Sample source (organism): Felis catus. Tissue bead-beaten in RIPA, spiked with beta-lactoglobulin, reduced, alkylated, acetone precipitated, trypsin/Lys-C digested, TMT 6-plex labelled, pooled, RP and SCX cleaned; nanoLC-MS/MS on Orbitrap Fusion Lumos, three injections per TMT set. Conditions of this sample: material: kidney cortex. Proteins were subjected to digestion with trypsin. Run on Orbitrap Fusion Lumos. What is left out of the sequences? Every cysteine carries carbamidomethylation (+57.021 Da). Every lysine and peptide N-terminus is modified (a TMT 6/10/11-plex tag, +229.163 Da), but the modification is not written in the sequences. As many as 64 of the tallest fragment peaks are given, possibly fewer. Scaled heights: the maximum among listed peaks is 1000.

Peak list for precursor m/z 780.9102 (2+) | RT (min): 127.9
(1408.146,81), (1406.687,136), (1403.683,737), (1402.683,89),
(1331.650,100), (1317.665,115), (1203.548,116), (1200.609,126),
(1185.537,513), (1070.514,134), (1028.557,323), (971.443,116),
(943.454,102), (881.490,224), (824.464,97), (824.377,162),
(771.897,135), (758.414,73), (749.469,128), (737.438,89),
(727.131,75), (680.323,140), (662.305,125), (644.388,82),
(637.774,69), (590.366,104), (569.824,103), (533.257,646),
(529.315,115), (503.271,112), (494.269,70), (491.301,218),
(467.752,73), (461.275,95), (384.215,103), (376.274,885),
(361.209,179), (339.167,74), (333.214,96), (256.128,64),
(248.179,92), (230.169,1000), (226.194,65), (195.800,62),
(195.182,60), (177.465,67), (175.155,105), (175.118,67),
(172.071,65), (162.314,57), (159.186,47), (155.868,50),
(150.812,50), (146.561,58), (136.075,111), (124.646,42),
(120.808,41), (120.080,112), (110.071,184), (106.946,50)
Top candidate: MGDFGSFVDK
Est. probability: 99%
Elemental formula: C65[13C]8H111N13[15N]2O20S
Theoretical neutral mass: 1559.8060 Da
Precursor error: -0.1 ppm
Intensity explained: 57%
Cleavages seen: 8 of 9
Taxon: Felis catus
Neutral mass: 1559.806 Da
Specificity: one end was not made by the enzyme
Peak labels:
230.169: whole tag
376.274: y1
533.257: b3
1185.537: b9
1028.557: y7
881.490: y6
491.301: y2
361.209: b1
824.377: b6
680.323: b4
771.897: precursor-H2O++
1070.514: b8
1200.609: y9
971.443: b7
120.080: Imm-F
590.366: y3
943.454: a7
824.464: y5
333.214: a1
737.438: y4